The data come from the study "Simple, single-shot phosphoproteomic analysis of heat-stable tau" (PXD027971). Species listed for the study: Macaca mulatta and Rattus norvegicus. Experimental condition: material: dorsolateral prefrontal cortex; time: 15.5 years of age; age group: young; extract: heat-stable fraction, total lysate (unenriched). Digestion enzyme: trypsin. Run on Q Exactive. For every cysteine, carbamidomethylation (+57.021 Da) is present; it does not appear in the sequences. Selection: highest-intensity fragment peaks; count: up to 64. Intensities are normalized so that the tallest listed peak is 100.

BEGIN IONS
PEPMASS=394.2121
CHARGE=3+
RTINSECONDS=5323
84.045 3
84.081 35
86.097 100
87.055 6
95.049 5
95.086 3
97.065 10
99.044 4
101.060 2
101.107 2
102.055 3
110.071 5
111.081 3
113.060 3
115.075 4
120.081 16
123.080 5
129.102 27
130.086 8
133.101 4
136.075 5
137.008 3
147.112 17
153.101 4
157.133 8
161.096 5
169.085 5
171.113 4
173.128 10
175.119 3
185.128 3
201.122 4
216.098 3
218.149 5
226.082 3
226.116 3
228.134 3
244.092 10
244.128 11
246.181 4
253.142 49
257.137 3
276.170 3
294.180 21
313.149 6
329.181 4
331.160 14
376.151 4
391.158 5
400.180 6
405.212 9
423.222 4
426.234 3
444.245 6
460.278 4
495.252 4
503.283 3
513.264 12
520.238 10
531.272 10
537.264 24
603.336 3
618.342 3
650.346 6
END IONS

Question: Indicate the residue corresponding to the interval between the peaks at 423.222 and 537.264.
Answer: The difference is 114.042, which corresponds to asparagine (N), residue mass 114.043.

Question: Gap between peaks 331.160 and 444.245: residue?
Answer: It works out to 113.085, which fits leucine or isoleucine (L/I) (residue mass 113.084).

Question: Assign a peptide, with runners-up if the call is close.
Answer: KDSLSINEFK
Confidence: 0.99

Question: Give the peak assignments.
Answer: y1 +K = 147.112, y2 +F = 294.180, y3 +E = 423.222, y4 +N = 537.264, y5 +I = 650.346, b2 +KD = 244.128, b3 +S = 331.160, b4 +L = 444.245, b5 +S = 531.272, y1-H2O = 129.102, y1-NH3 = 130.086, y2-H2O = 276.170, y3-H2O = 405.212, y4-NH3 = 520.238, b2-H2O = 226.116, b3-H2O = 313.149, b4-H2O = 426.234, b5-H2O = 513.264, b5-H2O++ = 257.137, a1 = 101.107, a5 = 503.283, internal-SL-CO = 173.128, internal-SL = 201.122, internal-NE-CO = 216.098, internal-NE-H2O = 226.082, internal-IN = 228.134, internal-NE = 244.092, internal-NEF = 391.158, imm(E-H2O) = 84.045, imm(K-NH3) = 84.081, imm(L/I) = 86.097, imm(N) = 87.055, imm(E) = 102.055, imm(F) = 120.081

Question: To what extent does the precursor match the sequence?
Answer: The deviation from the calculated m/z of 394.2118 is +0.8 ppm.